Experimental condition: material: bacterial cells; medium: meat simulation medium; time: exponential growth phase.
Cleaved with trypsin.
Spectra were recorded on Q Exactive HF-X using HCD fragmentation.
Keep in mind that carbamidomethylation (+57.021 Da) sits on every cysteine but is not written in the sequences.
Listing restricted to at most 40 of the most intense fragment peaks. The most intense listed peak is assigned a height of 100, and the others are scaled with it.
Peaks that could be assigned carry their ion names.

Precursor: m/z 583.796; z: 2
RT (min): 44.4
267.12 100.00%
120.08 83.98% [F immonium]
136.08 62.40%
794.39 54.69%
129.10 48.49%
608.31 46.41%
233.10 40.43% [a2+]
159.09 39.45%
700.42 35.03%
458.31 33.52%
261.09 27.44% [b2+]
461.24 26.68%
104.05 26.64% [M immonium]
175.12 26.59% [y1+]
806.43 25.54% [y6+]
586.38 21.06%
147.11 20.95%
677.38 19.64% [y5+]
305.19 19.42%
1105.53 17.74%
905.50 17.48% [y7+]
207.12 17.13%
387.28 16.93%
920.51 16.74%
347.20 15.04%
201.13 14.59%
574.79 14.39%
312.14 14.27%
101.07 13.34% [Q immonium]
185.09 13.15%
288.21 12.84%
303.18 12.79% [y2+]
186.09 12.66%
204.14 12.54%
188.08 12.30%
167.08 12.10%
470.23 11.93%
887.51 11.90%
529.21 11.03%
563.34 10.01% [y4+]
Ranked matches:
  EMVENFIQR with an M+1 precursor [90%]
Modifications: none
Cleavages seen: 6 of 8
Order not fixed by the main ion series: E1-M2, F6-I7
Likely interfering peptide: FSVKPGITGYNQAVLR (3+), giving 288.21 y2+; 387.28 y3+; 458.31 y4+; 586.38 y5+; 700.42 y6+; 887.51 b9+; 920.51 y8+